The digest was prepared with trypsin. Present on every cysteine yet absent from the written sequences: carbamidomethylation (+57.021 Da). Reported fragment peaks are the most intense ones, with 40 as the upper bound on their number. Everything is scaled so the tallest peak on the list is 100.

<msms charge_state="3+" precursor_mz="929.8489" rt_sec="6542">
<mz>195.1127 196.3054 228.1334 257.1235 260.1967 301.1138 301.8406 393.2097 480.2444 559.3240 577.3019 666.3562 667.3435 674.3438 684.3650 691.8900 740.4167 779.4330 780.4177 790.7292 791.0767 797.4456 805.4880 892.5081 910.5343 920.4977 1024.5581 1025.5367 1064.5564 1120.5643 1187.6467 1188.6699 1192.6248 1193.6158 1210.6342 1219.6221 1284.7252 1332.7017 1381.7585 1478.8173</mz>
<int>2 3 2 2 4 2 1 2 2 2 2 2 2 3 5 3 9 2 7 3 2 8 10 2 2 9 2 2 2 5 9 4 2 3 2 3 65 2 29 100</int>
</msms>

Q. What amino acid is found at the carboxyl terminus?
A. Lysine, K.

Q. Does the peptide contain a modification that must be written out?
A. Yes. Modification(s): deamidation on N19.

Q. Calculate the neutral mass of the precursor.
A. 2786.525 Da, i.e. (m/z − 1.00728) × 3.

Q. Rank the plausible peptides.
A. QVTVQQILNGEVPPPPAVN[Deamidated]GLFEVLK, 0.98

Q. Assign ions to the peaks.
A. 260.1967 -> y2 | 805.4880 -> y7 | 920.4977 -> y8 | 1187.6467 -> y11 | 1284.7252 -> y12 | 1381.7585 -> y13 | 1478.8173 -> y14 | 228.1334 -> b2 | 684.3650 -> b6 | 797.4456 -> b7 | 910.5343 -> b8 | 1024.5581 -> b9 | 1210.6342 -> b11 | 666.3562 -> b6-18 | 667.3435 -> b6-17 | 779.4330 -> b7-18 | 780.4177 -> b7-17 | 892.5081 -> b8-18 | 1064.5564 -> b10-17 | 1192.6248 -> b11-18 | 1193.6158 -> b11-17 | 195.1127 -> PP internal | 257.1235 -> QQ internal | 301.1138 -> NGE internal | 480.2444 -> PPAVN[Deamidated] internal | 559.3240 -> PPPPAV internal

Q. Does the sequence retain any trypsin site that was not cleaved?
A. No missed cleavages.

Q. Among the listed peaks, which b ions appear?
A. b2, b6, b7, b8, b9 and b11.

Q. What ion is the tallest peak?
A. m/z 1478.8173 represents y14, namely the last 14 residues (PPPPAVNGLFEVLK), charge 1+.